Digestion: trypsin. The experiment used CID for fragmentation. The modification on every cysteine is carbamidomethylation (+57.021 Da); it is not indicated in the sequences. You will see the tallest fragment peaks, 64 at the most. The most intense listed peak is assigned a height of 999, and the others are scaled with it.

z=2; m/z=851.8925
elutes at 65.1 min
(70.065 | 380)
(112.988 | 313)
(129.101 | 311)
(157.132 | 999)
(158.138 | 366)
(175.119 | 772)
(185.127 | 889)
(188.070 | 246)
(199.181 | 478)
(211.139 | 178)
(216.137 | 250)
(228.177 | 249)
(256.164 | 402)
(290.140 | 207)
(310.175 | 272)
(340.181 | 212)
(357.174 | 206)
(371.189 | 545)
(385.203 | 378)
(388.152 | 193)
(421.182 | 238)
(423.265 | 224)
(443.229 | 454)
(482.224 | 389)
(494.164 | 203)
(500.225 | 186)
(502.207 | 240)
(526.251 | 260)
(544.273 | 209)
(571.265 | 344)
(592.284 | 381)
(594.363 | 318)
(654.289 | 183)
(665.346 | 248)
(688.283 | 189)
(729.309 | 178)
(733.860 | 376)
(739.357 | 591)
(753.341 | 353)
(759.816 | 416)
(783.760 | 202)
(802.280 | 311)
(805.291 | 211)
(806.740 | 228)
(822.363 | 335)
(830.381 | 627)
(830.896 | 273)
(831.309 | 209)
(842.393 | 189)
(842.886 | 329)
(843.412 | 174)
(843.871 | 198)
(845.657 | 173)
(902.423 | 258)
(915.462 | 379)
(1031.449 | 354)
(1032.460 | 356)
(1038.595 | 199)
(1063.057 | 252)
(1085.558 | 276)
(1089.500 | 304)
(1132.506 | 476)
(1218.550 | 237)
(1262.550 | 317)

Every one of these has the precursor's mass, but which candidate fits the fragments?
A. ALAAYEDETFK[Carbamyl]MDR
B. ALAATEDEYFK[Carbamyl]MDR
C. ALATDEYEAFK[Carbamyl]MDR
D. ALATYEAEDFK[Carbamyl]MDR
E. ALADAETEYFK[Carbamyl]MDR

Option E, ALADAETEYFK[Carbamyl]MDR. Matched b and y ions stand at 7 for A, 9 for B, 7 for C, 7 for D and 12 for E.

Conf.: fairly confident, 90%
Annotated peaks: 157.132 a2 | 185.127 b2 | 175.119 y1 | 739.357 y5 | 371.189 b4 | 1132.506 y8 | 759.816 y12^2 | 256.164 b3 | 592.284 y4 | 1032.460 y7 iso1 | 1031.449 y7 | 571.265 b6 | 842.886 p-H2O^2 | 902.423 y6 | 421.182 y3 | 290.140 y2